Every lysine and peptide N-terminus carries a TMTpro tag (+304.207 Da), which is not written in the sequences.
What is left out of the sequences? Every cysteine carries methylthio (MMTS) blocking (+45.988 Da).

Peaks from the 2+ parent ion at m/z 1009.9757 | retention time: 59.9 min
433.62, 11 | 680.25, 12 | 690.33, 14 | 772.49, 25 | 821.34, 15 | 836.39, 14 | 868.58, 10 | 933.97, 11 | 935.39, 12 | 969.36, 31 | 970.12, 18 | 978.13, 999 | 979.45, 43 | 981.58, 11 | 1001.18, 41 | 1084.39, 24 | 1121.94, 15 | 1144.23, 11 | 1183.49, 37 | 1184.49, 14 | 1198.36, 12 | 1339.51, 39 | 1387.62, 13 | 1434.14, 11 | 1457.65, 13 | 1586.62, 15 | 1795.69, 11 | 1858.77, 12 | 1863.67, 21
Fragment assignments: 680.25 y(6) | 690.33 b(3) +QEQ | 821.34 b(4) +M | 1084.39 b(6) +CN | 1183.49 b(7) +V | 1339.51 b(9) +GV | 1001.18 p-H2O(2+) | 1184.49 b(7) 13C
Top hit: QEQMCNVGVSM(ox)GLTR (high, 90%)
Modifications: oxidation on M11; Formula: C74[13C]7H140N22[15N]2O27S4; Precursor error: -0.5 ppm; Bond coverage: 5 of 14; Species: Homo sapiens; Observed mass: 2017.937 Da

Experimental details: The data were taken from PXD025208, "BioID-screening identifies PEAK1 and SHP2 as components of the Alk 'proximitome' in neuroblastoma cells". Sample source (organism): Homo sapiens. Streptavidin pull-down of biotinylated proteins, on-bead LysC/trypsin digestion, TMTpro 16-plex labelling, high-pH reversed-phase fractionation into 5 fractions; nanoLC C18 on Orbitrap Fusion Lumos, SPS-MS3 reporter quantitation. The digest was prepared with trypsin. The fragmentation method was CID, and the measurements were made on Orbitrap Fusion Lumos. MS2 resolution: low (0.5 m/z tolerance).